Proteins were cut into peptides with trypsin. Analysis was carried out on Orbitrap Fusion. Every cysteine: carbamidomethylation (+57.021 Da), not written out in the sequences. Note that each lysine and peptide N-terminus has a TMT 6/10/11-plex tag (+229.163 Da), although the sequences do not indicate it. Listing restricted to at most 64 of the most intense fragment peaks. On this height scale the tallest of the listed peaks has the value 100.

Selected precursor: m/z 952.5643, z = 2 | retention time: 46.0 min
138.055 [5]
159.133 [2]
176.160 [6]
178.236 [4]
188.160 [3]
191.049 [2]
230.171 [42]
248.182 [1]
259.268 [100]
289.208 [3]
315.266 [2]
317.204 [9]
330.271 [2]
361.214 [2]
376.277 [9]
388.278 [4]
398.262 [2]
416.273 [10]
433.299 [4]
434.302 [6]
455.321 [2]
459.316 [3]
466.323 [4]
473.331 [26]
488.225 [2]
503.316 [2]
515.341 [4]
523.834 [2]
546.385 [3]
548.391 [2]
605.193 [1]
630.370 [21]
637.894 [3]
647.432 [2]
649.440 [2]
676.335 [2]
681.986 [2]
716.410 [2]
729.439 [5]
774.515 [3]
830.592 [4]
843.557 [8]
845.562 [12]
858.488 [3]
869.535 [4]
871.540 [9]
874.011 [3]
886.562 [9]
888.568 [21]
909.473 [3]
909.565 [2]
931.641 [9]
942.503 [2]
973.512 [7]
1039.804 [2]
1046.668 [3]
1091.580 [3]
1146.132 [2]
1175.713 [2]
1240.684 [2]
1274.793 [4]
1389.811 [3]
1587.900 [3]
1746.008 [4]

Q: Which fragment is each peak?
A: {"y1 +K": 376.277, "y2 +P": 473.331, "y3 +K": 830.592, "y4 +T": 931.641, "y5 +D": 1046.668, "y5²⁺": 523.834, "y6 +E": 1175.713, "y7²⁺ +V": 637.894, "y8 +D": 1389.811, "b1 +S": 317.204, "b2 +V": 416.273, "b3 +V": 515.341, "b4 +D": 630.370, "b5 +V": 729.439, "b6 +E": 858.488, "b7 +D": 973.512, "b9²⁺ +TK": 716.410, "y2-H2O": 455.321, "b2-H2O": 398.262, "a1": 289.208, "a2": 388.278, "tag ion": 230.171}

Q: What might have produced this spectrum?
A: {"SVVDVEDTKPK": "90%"}

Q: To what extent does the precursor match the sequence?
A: With a calculated m/z of 952.5690, the error comes to -5.0 ppm.

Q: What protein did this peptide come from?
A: SpoIVD-associated factor A (safA, O32062), residues 82 to 92.

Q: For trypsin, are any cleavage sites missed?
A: Zero.